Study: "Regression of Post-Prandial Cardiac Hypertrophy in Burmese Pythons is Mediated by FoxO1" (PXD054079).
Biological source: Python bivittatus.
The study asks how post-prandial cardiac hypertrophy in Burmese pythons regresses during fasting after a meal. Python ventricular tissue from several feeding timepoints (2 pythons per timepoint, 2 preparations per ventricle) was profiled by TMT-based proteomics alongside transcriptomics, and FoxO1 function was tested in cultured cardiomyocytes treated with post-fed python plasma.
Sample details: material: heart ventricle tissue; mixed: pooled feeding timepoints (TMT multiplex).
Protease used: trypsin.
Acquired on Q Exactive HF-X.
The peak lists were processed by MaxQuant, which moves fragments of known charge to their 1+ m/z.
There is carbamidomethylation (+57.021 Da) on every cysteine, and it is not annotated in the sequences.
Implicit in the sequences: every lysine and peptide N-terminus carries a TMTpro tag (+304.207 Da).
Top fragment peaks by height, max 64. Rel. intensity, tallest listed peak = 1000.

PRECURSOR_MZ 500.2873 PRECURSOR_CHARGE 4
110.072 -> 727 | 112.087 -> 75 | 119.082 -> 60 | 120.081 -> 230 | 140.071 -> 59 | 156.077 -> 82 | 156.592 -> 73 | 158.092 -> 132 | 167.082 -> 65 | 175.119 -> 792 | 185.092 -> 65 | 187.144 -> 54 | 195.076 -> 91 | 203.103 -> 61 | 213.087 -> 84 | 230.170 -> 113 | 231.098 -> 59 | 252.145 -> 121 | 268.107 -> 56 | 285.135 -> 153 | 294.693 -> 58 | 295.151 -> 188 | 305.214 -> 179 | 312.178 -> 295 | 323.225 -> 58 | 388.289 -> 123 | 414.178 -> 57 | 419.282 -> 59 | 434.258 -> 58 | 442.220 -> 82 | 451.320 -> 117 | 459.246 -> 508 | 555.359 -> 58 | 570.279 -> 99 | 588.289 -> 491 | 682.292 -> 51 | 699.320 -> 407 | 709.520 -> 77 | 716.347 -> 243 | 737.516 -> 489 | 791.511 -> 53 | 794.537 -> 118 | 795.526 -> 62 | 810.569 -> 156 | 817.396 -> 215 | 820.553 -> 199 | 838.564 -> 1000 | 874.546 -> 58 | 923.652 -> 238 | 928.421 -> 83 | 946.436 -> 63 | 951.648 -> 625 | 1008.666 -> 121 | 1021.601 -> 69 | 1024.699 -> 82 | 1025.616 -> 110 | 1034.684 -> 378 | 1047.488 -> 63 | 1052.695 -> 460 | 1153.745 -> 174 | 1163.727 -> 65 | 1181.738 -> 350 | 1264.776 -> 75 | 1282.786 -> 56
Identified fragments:
- y1 +R, 175.12
- y2 +H, 312.18
- y2^2, 156.59
- y3 +F, 459.25
- y4 +E, 588.29
- y5 +Q, 716.35
- y6 +T, 817.40
- y7 +E, 946.44
- y8 +T, 1047.49
- b1 +K, 737.52
- b2 +T, 838.56
- b3 +L, 951.65
- b4 +T, 1052.70
- b5 +E, 1181.74
- b6 +T, 1282.79
- y1-17, 158.09
- y2-17, 295.15
- y3-17, 442.22
- y4-18, 570.28
- y5-17, 699.32
- y7-18, 928.42
- b2-18, 820.55
- b4-18, 1034.68
- b5-18, 1163.73
- b6-18, 1264.78
- a1, 709.52
- a2, 810.57
- a3, 923.65
- a4, 1024.70
- a5, 1153.75
- internal TE-28, 203.10
- internal TE-18, 213.09
- internal TE, 231.10
- internal FH, 285.14
- internal EFH, 414.18
- imm H, 110.07
- imm R-17, 112.09
- imm F, 120.08
- tag ion, 305.21
Best candidate: KTLTETQEFHR
Posterior probability: 99%
Molecular formula: C76[13C]14H146N20[15N]4O26
Calculated monoisotopic mass: 1997.1191 Da
Precursor mass error: +0.5 ppm
Matched intensity: 83%
Backbone bonds with an ion: 10 of 10
Protein match: Myomesin-1-like (LOC103061972, A0A9F2QWU4)
Protein positions: 241-251